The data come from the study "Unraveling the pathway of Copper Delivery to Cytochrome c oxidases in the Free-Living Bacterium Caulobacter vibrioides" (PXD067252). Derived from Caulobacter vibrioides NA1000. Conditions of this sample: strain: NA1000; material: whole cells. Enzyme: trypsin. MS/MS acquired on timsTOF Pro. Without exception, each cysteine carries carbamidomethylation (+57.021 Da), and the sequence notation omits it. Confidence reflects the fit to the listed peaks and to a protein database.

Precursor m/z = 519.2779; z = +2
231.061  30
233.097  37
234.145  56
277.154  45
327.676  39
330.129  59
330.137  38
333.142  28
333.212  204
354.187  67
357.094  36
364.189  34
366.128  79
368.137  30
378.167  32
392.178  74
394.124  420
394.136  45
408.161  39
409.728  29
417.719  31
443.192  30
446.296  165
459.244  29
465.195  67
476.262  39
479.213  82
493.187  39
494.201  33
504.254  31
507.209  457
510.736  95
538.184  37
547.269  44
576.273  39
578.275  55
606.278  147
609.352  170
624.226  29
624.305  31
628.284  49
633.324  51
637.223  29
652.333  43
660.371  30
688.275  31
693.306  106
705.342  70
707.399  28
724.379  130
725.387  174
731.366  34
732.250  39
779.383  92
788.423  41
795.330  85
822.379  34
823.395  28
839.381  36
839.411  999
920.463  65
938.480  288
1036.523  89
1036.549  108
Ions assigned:
mz,ion
234.145,y2
330.129,internal-VDD
333.212,y3
392.178,internal-DYI
394.124,internal-DDY
446.296,y4
493.187,internal-VDDY
507.209,internal-DDYI
609.352,y5
705.342,b6
724.379,y6
822.379,y7-NH3
839.411,y7
920.463,y8-H2O
938.480,y8
What it could be:
1. VVDDYIVSK 99%
Modified residues: none
Elemental formula: C47H76N10O16
Explained intensity: 56%
Bonds covered: 7 of 8